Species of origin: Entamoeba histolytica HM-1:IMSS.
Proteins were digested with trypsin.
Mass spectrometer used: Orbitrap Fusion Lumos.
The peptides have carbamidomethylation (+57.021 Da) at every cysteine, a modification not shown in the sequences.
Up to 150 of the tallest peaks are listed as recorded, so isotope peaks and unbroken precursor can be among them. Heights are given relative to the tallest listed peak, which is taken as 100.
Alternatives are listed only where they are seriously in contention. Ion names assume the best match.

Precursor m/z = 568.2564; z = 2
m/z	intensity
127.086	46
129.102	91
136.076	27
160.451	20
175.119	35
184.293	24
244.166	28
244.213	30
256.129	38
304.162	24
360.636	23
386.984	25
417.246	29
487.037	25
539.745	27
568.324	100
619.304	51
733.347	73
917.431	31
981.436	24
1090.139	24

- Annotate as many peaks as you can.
  y6 733.347, y5 619.304, a2 127.086, b3 256.129, y1 175.119, y8-CH4SO 917.431, y3 417.246, y9(2+) 539.745, y8 981.436, y2 304.162

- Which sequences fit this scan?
  1) GPTM(ox)NSDIER | 0.99